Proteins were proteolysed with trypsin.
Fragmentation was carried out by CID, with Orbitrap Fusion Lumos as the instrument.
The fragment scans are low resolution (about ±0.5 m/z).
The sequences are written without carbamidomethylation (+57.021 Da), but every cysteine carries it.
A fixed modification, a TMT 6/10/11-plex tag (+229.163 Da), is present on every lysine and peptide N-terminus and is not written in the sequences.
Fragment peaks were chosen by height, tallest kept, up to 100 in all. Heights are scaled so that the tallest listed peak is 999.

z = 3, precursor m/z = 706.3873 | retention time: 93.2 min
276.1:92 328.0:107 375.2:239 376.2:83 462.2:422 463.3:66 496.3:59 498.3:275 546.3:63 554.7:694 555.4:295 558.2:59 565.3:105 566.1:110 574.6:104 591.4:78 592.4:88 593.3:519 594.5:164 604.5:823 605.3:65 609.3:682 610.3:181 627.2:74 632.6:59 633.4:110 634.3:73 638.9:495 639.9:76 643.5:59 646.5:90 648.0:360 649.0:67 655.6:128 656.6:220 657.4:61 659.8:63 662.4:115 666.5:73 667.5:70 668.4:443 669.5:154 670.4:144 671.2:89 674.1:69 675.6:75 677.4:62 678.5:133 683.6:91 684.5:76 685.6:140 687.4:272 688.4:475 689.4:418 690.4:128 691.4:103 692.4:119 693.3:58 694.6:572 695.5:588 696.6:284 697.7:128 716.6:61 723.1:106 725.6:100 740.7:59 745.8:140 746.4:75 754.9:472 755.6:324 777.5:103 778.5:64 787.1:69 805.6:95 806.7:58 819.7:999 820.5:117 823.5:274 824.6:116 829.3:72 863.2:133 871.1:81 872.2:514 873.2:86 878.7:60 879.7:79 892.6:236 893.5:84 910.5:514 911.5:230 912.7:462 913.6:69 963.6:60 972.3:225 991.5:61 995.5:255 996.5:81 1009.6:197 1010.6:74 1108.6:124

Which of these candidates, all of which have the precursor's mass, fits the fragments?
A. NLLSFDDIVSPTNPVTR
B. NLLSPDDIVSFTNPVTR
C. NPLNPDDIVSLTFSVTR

Option C, NPLNPDDIVSLTFSVTR. Totals of matched b and y ions: 5 for A, 5 for B and 12 for C.

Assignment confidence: 99%
Annotation: 276.1 y2 | 375.2 y3 | 376.2 y3 M+1 | 462.2 y4 | 463.3 y4 M+1 | 554.7 b8²⁺ | 591.4 y5-H2O | 604.5 b9²⁺ | 609.3 y5 | 610.3 y5 M+1 | 638.9 b10-H2O²⁺ | 648.0 b10²⁺ | 668.4 b4 | 669.5 b4 M+1 | 692.4 y6-H2O | 695.5 b11-H2O²⁺ | 725.6 y13²⁺ | 754.9 b12²⁺ | 819.7 b13-H2O²⁺ | 823.5 y7 | 824.6 y7 M+1 | 872.2 b14²⁺ | 910.5 y8 | 911.5 y8 M+1 | 912.7 b15-H2O²⁺ | 972.3 b16²⁺ | 991.5 y9-H2O | 995.5 b7 | 996.5 b7 M+1 | 1009.6 y9 | 1010.6 y9 M+1 | 1108.6 b8